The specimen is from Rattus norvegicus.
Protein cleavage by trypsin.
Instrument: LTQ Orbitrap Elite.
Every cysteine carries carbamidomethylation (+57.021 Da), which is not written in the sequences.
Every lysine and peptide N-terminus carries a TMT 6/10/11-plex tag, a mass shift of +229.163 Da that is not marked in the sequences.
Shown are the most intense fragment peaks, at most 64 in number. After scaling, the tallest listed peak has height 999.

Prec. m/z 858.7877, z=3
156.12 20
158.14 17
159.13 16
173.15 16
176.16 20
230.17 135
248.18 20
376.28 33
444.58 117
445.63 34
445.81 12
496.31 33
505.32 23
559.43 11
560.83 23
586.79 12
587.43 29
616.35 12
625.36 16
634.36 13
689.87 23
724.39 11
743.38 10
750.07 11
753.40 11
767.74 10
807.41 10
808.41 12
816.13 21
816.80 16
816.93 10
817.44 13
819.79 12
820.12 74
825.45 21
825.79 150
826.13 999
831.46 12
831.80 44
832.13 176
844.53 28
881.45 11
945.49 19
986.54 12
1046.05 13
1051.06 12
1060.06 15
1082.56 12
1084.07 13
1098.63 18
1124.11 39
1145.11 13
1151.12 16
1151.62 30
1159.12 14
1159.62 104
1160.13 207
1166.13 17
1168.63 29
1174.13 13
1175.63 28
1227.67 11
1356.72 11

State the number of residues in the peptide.
Residues: 14.

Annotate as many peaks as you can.
376.28,y1 +K
505.32,y2 +E
634.36,y3 +E
496.31,y4²⁺ +K
560.83,y5²⁺ +E
625.36,y6²⁺ +E
689.87,y7²⁺ +E
587.43,b1 +K
844.53,b4 +GAE
616.35,y3-H2O
724.39,y8-H3PO4²⁺
816.93,y10-H3PO4²⁺
881.45,y11-H3PO4²⁺
945.49,y13-H3PO4²⁺
1098.63,b7-H3PO4
1227.67,b8-H3PO4
1356.72,b9-H3PO4
743.38,b10-H3PO4²⁺
986.54,b12-H3PO4²⁺
1051.06,b13-H3PO4²⁺
559.43,a1
826.13,precursor-H3PO4³⁺
230.17,tag ion
817.44,y10-H3PO4²⁺ iso1

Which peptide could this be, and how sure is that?
KGAEQGS[Phospho]EEEKEEK
Estimated confidence: 99%

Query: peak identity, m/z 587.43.
Ion b1 is the peak at m/z 587.43: the first residue (K), charge 1+.